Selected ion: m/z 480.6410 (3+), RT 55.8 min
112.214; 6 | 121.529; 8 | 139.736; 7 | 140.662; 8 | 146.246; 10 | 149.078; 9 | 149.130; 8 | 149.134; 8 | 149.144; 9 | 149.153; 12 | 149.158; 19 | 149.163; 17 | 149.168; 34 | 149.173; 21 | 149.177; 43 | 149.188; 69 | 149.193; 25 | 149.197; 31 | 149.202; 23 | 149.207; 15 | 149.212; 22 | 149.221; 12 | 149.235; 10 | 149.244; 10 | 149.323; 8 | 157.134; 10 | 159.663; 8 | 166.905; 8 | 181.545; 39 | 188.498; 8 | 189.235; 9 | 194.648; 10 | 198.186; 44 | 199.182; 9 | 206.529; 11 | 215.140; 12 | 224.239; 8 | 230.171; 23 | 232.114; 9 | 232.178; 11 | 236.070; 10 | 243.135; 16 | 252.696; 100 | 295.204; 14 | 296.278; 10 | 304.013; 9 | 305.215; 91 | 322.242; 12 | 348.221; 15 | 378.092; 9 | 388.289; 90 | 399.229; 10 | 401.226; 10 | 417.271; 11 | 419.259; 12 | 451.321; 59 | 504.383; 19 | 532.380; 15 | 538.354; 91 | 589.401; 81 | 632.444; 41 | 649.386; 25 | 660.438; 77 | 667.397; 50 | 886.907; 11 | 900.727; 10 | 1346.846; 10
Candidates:
1) K(tmtpro)VGALESK(tmtpro) - fairly high
Modified residues: a TMTpro tag on K1 and a TMTpro tag on K8
Molecular formula: C52[13C]14H116N12[15N]4O18
Mass error: +0.5 ppm
Cleavages seen: 6 of 7
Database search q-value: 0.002
Neutral mass: 1438.901 Da
What each peak is:
451.321 y1
538.354 y2
667.397 y3
532.380 b2
589.401 b3
295.204 b3 2+
660.438 b4
649.386 y3-H2O
504.383 a2
632.444 a4
305.215 whole tag

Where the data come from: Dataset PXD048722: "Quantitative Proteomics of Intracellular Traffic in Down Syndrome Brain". Sample source (organism): Mus musculus. The sample: strain: Ts65Dn x B6C3F1 offspring; material: cerebral cortex synaptic fraction; extract: Triton-insoluble synaptic fraction. The proteins had been digested by trypsin. Instrument | Orbitrap Fusion.